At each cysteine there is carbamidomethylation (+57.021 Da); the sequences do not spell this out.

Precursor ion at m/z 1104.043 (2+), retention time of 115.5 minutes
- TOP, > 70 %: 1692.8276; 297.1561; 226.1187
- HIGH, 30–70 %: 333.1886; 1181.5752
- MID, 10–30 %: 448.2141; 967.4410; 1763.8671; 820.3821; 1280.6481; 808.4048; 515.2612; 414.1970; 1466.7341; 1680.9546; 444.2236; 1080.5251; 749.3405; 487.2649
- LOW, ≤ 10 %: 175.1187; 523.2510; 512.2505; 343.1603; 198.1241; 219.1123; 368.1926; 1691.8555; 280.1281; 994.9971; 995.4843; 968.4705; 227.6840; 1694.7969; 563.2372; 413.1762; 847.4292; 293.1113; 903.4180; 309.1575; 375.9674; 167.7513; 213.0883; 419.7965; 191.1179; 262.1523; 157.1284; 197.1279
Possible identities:
  AFPQAPEWVTLFASVDN[Deamidated]ASR (confident, 99%)
Mods: deamidation on N17
Formula: C101H147N25O31
Share of listed intensity explained: 82%
Backbone bonds with an ion: 15 of 19
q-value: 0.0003
Protein's organism: Myxococcus xanthus
Observed mass: 2206.071 Da
Residues whose order the peaks leave open: A1-F2, P3-Q4, P6-E7, S14-V15
Annotated peaks:
- y1, 175.1187
- a2, 191.1179
- int. PQ-CO, 198.1241
- b2, 219.1123
- int. PQ, 226.1187
- y2, 262.1523
- int. PQA, 297.1561
- y3, 333.1886
- b4, 444.2236
- y4, 448.2141
- a5, 487.2649
- int. PEWV, 512.2505
- b5, 515.2612
- int. PQAPE, 523.2510
- y5, 563.2372
- y7, 749.3405
- y8, 820.3821
- y9, 967.4410
- y18 2+, 994.9971
- y10, 1080.5251
- y11, 1181.5752
- y12, 1280.6481
- y13, 1466.7341
- y15, 1692.8276
- y16, 1763.8671

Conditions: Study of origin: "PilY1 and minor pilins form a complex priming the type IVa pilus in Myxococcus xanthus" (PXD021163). Source species: Myxococcus xanthus DK 1622. The sample: strain: DK1622 derivative. The enzyme used for digestion was trypsin. Measurements were performed with Q Exactive as the instrument.